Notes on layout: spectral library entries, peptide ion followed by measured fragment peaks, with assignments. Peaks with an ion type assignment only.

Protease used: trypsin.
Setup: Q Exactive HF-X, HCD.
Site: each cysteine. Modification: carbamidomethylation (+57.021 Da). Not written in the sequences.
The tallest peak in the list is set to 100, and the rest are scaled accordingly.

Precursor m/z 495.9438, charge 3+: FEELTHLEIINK
#1 m/z 102.057 intensiteit 4 Imm-E
#2 m/z 110.073 intensiteit 7 Imm-H
#3 m/z 120.083 intensiteit 100 Imm-F
#4 m/z 129.104 intensiteit 16 y1-H2O
#5 m/z 130.088 intensiteit 5 y1-NH3
#6 m/z 147.115 intensiteit 10 y1
#7 m/z 197.131 intensiteit 1 internal LT-H2O
#8 m/z 215.142 intensiteit 6 internal LT
#9 m/z 228.137 intensiteit 1 internal IN
#10 m/z 239.117 intensiteit 2 internal TH
#11 m/z 241.085 intensiteit 1 internal EE-H2O
#12 m/z 243.136 intensiteit 3 internal EL
#13 m/z 244.132 intensiteit 5 y2-NH3
#14 m/z 249.127 intensiteit 35 a2
#15 m/z 259.096 intensiteit 4 internal EE
#16 m/z 261.159 intensiteit 16 y2
#17 m/z 277.122 intensiteit 13 b2
#18 m/z 352.202 intensiteit 2 internal LTH
#19 m/z 356.224 intensiteit 1 y6-H2O(2+)
#20 m/z 374.244 intensiteit 4 y3
#21 m/z 406.168 intensiteit 1 b3
#22 m/z 433.764 intensiteit 8 y7(2+)
#23 m/z 481.246 intensiteit 2 internal ELTH
#24 m/z 484.289 intensiteit 8 y8(2+)
#25 m/z 487.332 intensiteit 4 y4
#26 m/z 493.287 intensiteit 1 internal HLEI
#27 m/z 531.826 intensiteit 1 y9-H2O(2+)
#28 m/z 540.832 intensiteit 5 y9(2+)
#29 m/z 596.348 intensiteit 12 y10-H2O(2+)
#30 m/z 605.355 intensiteit 12 y10(2+)
#31 m/z 616.372 intensiteit 5 y5
#32 m/z 660.869 intensiteit 7 y11-H2O(2+)
#33 m/z 669.875 intensiteit 10 y11(2+)
#34 m/z 729.461 intensiteit 7 y6
#35 m/z 866.520 intensiteit 4 y7
#36 m/z 949.552 intensiteit 3 y8-H2O
#37 m/z 967.569 intensiteit 4 y8
#38 m/z 999.486 intensiteit 2 b8
#39 m/z 1112.578 intensiteit 1 b9
P(correct): 99%